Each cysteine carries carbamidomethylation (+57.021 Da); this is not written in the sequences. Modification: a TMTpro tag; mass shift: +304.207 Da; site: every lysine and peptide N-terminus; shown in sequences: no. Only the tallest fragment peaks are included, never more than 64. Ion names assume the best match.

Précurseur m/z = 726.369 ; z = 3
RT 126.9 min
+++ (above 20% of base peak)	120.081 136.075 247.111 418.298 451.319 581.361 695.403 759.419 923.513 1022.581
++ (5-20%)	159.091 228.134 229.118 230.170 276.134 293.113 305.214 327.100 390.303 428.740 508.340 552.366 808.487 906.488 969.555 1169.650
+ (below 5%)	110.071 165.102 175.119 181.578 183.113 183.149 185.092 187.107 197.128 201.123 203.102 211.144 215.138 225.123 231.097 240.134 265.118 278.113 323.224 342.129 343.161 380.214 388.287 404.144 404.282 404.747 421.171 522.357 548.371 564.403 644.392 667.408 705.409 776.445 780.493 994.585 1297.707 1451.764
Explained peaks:
120.081	immonium F
136.075	immonium Y
201.123	internal-LD-CO
228.134	internal-NL
229.118	internal-LD
247.111	y2
265.118	internal-YE-CO
276.134	internal-FQ
278.113	internal-YN
293.113	internal-YE
305.214	tag ion
343.161	internal-NLD
390.303	a1
418.298	b1
421.171	internal-QYE
581.361	b2
667.408	a3
695.403	b3
780.493	a4
808.487	b4
906.488	b5-NH3
923.513	b5
994.585	a6
1022.581	b6
1169.650	b7
1297.707	b8
Peptide call: LYNLDVFQYELNNPM
Assignment confidence: 0.99
PTMs: only the fixed ones
Formula: C94[13C]7H150N20[15N]2O29S
Calculated monoisotopic mass: 2176.0835 Da
Share of listed intensity explained: 68%
Cleavages seen: 9 of 14
Organism: Mus musculus
Measured neutral mass: 2176.085 Da
Residues whose order the peaks leave open: Y9-N13, P14-M15

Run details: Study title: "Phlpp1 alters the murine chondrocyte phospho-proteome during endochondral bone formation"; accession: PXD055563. This one is from Mus musculus. Proteins were cut into peptides with trypsin. Acquisition instrument: Orbitrap Fusion Lumos.